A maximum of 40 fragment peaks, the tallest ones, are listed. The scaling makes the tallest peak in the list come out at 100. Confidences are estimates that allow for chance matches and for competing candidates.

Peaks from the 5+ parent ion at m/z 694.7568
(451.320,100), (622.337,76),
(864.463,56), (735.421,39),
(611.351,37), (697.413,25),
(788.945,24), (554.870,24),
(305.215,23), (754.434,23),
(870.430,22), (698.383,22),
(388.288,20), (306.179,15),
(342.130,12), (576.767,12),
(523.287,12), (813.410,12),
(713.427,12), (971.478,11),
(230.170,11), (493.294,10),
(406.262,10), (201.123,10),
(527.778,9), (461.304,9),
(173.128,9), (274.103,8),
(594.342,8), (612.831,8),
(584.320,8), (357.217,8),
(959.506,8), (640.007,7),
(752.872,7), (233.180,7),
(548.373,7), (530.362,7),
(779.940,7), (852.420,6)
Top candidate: [+304.2071]-TSEIEPK[+304.2071]NS[+79.9663]PEDLGLSLTGDSC[+57.0215]K[+304.2071] - 0.99
Molecular formula: C126[13C]21H245N30[15N]6O54PS; Calculated monoisotopic mass: 3468.7517 Da; Error: -1.2 ppm; Explained intensity: 77%; Bond coverage: 13 of 22; Measured neutral mass: 3468.748 Da; Stretches of unproven order: P6-K7, S9-L17
Annotation:
- 173.128: int(LS-CO)
- 201.123: int(LS)
- 274.103: int(TGD)
- 305.215: intact tag
- 306.179: y2 2+
- 342.130: int(PED)
- 406.262: b1
- 451.320: y1
- 493.294: b2
- 530.362: int(PK[+304.2071])
- 594.342: a3
- 611.351: y2
- 622.337: b3
- 697.413: b7 2+
- 698.383: y3
- 735.421: b4
- 754.434: b8 2+
- 788.945: b9-H3PO4 2+
- 813.410: y4
- 852.420: y5-H2O
- 864.463: b5
- 870.430: y5
- 959.506: b12-H3PO4 2+
- 971.478: y6

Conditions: Sample: Homo sapiens. Experimental condition: material: cortical organoids. The digesting enzyme was trypsin. Instrument and fragmentation method: Orbitrap Fusion Lumos, HCD.